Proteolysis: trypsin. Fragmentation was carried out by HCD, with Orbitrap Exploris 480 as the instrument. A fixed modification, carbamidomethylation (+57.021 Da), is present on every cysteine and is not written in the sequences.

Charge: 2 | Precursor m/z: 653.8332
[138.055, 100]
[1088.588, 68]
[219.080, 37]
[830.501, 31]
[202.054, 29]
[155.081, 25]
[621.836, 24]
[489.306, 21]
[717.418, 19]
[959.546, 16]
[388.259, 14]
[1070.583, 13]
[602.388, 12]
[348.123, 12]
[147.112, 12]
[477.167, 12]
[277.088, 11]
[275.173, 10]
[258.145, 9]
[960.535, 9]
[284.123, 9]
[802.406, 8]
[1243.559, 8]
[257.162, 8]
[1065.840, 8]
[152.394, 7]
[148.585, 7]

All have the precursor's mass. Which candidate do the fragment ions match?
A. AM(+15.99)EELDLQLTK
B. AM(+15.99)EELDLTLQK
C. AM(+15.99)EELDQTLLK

The answer is AM(+15.99)EELDLTLQK, option B. Matching b and y ions: 10 for A, 12 for B and 9 for C.

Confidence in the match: 99%
Interpreted peaks:
y1+: 147.11
b2-CH4SO+: 155.08
b2+: 219.08
y2-H2O+: 257.16
y2-NH3+: 258.15
y2+: 275.17
int(M(+15.99)E): 277.09
b3-CH4SO+: 284.12
b3+: 348.12
y3+: 388.26
b4+: 477.17
y4+: 489.31
y5+: 602.39
precursor-CH4SO++: 621.84
y6+: 717.42
y7+: 830.50
y8+: 959.55
y9-H2O+: 1070.58
y9+: 1088.59